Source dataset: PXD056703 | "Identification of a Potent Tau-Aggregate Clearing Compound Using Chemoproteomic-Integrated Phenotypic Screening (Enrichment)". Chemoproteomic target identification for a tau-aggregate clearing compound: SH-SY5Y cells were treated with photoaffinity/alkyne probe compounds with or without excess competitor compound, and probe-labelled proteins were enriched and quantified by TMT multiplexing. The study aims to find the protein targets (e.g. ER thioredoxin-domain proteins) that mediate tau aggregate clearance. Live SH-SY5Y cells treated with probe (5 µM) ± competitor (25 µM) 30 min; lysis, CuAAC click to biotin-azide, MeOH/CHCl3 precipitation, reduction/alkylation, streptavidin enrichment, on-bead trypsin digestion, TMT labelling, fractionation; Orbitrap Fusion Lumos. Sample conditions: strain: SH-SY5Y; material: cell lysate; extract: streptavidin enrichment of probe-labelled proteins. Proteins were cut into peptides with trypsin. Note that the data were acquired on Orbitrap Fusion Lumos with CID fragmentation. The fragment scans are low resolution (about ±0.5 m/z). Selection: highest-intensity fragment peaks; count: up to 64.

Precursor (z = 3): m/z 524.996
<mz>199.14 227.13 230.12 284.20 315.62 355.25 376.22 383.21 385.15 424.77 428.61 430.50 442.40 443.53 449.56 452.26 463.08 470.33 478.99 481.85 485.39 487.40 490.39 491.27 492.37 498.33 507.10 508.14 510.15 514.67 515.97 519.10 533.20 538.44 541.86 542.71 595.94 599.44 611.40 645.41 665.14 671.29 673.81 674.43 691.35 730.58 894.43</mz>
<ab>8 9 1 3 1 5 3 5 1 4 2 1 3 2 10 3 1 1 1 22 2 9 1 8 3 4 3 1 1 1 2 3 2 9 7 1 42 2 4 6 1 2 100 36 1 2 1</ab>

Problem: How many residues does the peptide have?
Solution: Residue count: 10.

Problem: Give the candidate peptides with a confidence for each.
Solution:
1) IIGVDINK(+229.16)DK(+229.16) (almost certain, 99%)

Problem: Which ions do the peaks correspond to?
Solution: {"376.22": "y1", "491.27": "y2", "481.85": "y4^2+", "538.44": "y5^2+", "595.94": "y6^2+", "645.41": "y7^2+", "673.81": "y8^2+", "449.56": "y8^3+", "730.58": "y9^2+", "487.40": "y9^3+", "227.13": "b2", "284.20": "b3", "383.21": "b4", "498.33": "b5", "611.40": "b6", "541.86": "b8^2+", "199.14": "a2", "355.25": "a4", "519.10": "parent-H2O^3+", "492.37": "y2 isotope"}

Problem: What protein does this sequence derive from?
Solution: Alcohol dehydrogenase class-3 (ADH5, P11766), residues 219 to 228.

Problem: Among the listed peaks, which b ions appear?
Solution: b2, b3, b4, b5, b6 and b8.

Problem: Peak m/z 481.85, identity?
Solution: Assignment for m/z 481.85: y4^2+, i.e. the last 4 residues (NKDK), charge 2+.